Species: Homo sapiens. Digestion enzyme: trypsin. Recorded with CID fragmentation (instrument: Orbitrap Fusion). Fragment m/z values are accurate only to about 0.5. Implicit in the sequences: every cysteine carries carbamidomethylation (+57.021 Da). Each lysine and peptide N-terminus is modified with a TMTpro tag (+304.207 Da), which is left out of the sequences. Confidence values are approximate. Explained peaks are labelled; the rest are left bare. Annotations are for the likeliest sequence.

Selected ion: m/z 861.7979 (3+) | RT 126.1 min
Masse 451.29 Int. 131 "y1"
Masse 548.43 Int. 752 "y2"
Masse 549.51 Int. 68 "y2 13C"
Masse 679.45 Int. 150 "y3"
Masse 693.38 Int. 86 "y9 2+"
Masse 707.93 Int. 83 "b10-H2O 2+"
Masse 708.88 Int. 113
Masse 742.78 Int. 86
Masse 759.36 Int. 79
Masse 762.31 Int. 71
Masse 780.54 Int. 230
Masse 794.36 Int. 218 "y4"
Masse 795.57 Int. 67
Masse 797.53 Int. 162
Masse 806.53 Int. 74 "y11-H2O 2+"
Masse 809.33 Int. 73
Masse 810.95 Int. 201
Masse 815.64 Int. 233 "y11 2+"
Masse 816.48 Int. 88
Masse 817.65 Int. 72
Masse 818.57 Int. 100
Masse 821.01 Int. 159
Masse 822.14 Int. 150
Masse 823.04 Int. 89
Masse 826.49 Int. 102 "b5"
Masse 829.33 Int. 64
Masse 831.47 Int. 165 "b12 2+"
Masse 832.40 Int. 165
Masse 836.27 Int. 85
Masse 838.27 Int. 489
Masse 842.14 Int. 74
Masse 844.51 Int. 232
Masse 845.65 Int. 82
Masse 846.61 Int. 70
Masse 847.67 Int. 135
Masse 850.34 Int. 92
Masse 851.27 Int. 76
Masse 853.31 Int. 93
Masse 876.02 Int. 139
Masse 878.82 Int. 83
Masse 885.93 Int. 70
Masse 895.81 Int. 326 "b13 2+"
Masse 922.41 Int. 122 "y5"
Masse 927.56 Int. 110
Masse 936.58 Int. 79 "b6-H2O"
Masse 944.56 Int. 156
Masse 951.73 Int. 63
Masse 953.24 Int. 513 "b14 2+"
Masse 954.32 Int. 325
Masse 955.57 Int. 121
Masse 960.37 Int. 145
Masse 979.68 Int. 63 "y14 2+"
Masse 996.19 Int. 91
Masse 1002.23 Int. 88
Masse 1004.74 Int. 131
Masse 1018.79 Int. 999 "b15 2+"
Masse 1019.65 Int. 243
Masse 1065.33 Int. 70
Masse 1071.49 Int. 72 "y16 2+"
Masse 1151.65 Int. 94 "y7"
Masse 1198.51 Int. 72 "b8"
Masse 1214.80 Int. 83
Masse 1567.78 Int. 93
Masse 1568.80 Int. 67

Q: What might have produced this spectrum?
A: HLALSQPFSFTQQDMPK
Confidence: 0.99